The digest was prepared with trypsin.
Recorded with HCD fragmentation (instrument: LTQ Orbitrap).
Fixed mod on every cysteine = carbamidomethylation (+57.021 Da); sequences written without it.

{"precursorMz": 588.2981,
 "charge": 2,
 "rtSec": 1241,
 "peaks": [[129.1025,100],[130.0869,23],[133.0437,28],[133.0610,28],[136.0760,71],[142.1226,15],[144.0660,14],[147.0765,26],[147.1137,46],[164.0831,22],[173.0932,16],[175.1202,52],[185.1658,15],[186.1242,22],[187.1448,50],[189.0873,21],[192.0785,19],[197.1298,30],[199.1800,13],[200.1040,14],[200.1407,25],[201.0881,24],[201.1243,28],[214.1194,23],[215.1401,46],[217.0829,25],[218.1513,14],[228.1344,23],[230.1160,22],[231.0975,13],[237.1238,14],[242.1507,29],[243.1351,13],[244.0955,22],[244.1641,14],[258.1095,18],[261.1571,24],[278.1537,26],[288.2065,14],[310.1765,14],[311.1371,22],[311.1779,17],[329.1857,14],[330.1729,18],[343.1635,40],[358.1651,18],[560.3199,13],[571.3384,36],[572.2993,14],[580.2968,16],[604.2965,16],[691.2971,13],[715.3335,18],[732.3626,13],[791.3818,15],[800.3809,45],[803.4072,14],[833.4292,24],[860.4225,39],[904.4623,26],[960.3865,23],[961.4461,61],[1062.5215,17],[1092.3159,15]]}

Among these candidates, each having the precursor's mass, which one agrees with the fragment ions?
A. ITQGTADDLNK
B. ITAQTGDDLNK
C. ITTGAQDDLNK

C
Matches among the b and y ions: 7 for A, 7 for B and 9 for C.

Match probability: 99%
Ions assigned: y1-H2O 129.10, y1-NH3 130.09, y1 147.11, a2 187.14, b2-H2O 197.13, b2 215.14, int(TGA) 230.12, y2 261.16, int(DLN) 343.16, y6-NH3²⁺ 358.17, b6 572.30, y5 604.30, y6-NH3 715.33, y6 732.36, y7 803.41, y8 860.42, y9 961.45, y10 1062.52